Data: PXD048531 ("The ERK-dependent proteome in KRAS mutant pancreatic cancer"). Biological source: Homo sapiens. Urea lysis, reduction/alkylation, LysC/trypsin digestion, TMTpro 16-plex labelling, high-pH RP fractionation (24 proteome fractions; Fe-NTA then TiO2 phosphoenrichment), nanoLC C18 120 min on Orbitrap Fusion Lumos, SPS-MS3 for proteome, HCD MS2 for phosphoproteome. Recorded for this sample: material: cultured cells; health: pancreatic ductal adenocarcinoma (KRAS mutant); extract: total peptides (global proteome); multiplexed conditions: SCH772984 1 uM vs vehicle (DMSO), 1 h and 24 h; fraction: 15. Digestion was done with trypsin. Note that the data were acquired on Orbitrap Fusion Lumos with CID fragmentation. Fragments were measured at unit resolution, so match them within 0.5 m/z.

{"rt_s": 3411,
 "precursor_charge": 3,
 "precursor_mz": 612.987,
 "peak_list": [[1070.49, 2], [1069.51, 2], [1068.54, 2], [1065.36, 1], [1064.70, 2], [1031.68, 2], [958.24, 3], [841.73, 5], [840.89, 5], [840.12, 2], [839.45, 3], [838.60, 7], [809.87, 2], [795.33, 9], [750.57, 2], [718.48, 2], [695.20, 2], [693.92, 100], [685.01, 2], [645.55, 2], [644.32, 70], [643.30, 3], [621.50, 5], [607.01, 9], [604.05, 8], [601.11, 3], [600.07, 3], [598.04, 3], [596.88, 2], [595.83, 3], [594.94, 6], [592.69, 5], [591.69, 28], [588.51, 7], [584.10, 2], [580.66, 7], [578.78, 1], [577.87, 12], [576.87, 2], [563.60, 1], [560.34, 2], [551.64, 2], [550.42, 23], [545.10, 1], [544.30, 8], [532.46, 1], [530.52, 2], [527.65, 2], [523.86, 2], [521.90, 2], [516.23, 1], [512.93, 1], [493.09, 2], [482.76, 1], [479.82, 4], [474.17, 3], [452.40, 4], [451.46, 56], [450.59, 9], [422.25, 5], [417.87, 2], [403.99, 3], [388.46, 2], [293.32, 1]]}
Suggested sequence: [TMTpro]-C[Carbamidomethyl]C[Carbamidomethyl]AVYEEAVK[TMTpro] (99%)
Mods: a TMTpro tag on the N-terminus, carbamidomethylation on C1, carbamidomethylation on C2 and a TMTpro tag on K10; Elemental formula: C67[13C]14H131N15[15N]4O24S2; Calculated mass: 1835.9407 Da; Bonds covered: 7 of 9; Neutral mass: 1835.939 Da
Peak annotations: 451.46 y1 +K[TMTpro] | 550.42 y2 +V | 621.50 y3 +A | 750.57 y4 +E | 521.90 y6++ +YE | 607.01 y8++ +AV | 795.33 b4 | 479.82 b5++ +Y | 544.30 b6++ +E | 644.32 b8++ +EA | 693.92 b9++ +V | 452.40 y1 iso1